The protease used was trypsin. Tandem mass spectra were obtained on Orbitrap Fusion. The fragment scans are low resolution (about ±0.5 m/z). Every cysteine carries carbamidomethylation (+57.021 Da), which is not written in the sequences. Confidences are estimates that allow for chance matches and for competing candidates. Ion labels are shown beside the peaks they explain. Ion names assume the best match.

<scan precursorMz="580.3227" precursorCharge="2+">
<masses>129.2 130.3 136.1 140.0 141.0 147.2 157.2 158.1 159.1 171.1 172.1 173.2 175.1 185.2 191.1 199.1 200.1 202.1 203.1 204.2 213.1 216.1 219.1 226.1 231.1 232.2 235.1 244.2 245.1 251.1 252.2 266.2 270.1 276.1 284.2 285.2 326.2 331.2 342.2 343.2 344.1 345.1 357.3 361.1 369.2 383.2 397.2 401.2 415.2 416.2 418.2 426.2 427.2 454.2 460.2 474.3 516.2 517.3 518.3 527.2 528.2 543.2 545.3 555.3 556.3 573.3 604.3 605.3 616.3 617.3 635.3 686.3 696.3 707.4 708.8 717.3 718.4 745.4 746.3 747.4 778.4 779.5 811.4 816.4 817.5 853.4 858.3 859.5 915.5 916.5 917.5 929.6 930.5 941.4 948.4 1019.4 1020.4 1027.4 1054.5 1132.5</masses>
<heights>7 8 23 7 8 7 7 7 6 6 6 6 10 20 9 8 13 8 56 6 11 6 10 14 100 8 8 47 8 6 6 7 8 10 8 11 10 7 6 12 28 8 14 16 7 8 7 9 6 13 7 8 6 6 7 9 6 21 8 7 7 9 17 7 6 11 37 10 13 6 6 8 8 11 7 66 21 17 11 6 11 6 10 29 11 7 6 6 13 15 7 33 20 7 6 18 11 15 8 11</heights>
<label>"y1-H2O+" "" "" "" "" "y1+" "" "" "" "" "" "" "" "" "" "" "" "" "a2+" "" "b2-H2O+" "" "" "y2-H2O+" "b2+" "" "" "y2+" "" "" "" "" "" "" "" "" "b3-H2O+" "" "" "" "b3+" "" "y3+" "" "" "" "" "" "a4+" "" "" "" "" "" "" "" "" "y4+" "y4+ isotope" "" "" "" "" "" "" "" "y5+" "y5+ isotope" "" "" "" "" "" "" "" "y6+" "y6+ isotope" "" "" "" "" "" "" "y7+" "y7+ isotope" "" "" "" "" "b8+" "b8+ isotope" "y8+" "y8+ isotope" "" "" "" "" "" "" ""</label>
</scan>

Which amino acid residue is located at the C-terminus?
K (lysine).

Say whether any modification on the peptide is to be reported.
No.

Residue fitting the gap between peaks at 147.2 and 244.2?
Here the gap is 97.0, a match for proline (P) with its residue mass of 97.1.

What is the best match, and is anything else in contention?
TELVLSCLPK
Confidence: very strong

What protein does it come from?
FCP1 homology domain-containing protein (Tery_3107, Q10ZT4), residues 2 to 11.

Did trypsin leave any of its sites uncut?
No site was missed.

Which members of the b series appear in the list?
b2, b3 and b8.

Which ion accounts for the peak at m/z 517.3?
Assignment for m/z 517.3: y4+, i.e. the last 4 residues (CLPK), charge 1+.